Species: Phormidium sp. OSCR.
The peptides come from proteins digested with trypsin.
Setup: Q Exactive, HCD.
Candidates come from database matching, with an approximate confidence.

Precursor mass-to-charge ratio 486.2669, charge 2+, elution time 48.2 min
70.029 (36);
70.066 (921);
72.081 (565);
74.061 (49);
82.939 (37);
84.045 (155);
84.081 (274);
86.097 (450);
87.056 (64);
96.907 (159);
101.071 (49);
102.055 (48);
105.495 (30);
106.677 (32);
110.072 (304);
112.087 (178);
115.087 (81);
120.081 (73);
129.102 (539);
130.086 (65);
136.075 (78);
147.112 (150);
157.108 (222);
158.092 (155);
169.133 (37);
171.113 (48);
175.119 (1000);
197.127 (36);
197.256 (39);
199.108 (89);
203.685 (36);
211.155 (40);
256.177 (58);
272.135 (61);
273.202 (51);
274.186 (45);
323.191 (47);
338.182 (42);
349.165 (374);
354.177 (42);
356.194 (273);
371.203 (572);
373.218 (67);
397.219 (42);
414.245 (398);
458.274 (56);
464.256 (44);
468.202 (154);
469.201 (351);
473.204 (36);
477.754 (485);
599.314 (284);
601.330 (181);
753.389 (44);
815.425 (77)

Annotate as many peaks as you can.
| m/z | ion |
|---|---|
| 175.119 | y1 +R |
| 373.218 | y3 +PT |
| 601.330 | y5 +DL |
| 815.425 | y7 +VD |
| 256.177 | b2 +RV |
| 371.203 | b3 +D |
| 599.314 | b5 +DL |
| 157.108 | y1-H2O |
| 158.092 | y1-NH3 |
| 356.194 | y3-NH3 |
| 354.177 | b3-NH3 |
| 469.201 | b4-NH3 |
| 477.754 | prec-NH3 2+ |
| 171.113 | int. PT-CO |
| 199.108 | int. PT |
| 70.066 | P immonium |
| 72.081 | V immonium |
| 74.061 | T immonium |
| 86.097 | L/I immonium |
| 112.087 | R-NH3 immonium |

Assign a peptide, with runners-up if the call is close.
RVDDLPTR - strong